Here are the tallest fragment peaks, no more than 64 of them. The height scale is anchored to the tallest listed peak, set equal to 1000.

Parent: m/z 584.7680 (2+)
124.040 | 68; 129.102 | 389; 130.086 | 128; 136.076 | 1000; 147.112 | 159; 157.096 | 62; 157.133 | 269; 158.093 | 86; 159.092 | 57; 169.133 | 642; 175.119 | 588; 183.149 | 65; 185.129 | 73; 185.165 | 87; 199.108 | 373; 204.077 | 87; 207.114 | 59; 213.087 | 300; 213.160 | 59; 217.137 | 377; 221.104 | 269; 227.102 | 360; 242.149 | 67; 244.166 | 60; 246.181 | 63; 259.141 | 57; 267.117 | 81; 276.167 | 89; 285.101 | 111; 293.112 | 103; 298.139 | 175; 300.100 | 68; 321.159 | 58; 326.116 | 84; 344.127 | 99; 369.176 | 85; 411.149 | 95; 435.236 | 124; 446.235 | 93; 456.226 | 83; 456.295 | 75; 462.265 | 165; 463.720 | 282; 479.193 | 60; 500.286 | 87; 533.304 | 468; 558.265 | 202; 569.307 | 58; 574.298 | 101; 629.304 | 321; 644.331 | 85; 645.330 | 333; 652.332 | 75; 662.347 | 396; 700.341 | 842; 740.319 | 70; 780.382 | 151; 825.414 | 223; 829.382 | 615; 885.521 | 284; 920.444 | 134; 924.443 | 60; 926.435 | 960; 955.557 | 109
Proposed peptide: (pyro)-QTMYEASVTR
Certainty: firm, 99%
Elemental formula: C49H77N13O18S | Calculated mass: 1167.5230 Da | Precursor mass error: -1.3 ppm | Protein: oligopeptidase A (prlC, Q1LP49) | Protein's organism: Cupriavidus metallidurans | Measured neutral mass: 1167.521 Da | Stretches of unproven order: Q1-T2, S7-V8
Ions assigned: 136.08: imm. Y, 158.09: y1-NH3, 175.12: y1, 213.09: b2, 259.14: y2-NH3, 276.17: y2, 326.12: b3-H2O, 344.13: b3, 462.27: y4, 533.30: y5, 644.33: y6-H2O, 662.35: y6, 825.41: y7

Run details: This sample is of Cupriavidus metallidurans CH34 origin. Recorded for this sample: medium: Tris-buffered mineral salt medium with sodium gluconate. Enzyme: trypsin. Setup: Orbitrap Exploris 480, HCD.